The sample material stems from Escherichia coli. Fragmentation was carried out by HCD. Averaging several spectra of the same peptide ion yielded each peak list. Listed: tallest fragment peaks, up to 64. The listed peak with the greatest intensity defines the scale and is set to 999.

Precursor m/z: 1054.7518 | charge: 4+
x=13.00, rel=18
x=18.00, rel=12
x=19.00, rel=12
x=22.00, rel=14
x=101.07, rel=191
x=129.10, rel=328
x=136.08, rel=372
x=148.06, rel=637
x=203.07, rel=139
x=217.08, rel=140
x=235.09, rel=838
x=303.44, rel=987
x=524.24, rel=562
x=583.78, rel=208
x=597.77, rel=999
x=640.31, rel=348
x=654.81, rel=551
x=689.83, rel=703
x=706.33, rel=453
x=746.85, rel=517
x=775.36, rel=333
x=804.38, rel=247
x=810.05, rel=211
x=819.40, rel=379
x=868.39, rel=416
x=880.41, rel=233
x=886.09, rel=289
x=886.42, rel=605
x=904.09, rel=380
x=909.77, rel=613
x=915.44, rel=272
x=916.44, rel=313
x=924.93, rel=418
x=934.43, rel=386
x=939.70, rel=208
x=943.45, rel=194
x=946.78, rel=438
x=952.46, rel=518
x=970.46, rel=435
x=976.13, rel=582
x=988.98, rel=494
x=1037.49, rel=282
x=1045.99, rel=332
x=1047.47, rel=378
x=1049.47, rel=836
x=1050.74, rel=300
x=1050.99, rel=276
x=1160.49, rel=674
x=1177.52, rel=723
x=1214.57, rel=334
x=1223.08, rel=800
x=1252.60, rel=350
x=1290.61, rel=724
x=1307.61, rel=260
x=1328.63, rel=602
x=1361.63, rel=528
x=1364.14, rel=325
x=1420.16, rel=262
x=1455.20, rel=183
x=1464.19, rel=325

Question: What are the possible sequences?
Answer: EAYFQRHDFIANGGELKPQENPNAQAIQDDLKDIDSE (0.99)

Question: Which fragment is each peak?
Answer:
mz,ion
148.06,y1
235.09,y2
706.33,y6
819.40,y7
934.43,y8
1049.47,y9
1177.52,y10
1290.61,y11
1361.63,y12
886.42,y16++
943.45,y17++
946.78,y26+++
1455.20,y27++
970.46,y27+++
1047.47,b8
524.24,b8++
597.77,b9++
1307.61,b10
689.83,b11++
746.85,b12++
775.36,b13++
868.39,b15++
924.93,b16++
988.98,b17++
1037.49,b18++
1223.08,b21++
1328.63,b23++
886.09,b23+++
1364.14,b24++
909.77,b24+++
952.46,b25+++
976.13,b26+++
217.08,y2-H2O
916.44,y8-H2O
1160.49,y10-NH3
1214.57,b21-NH3++
203.07,internal DS
101.07,Q immonium
136.08,Y immonium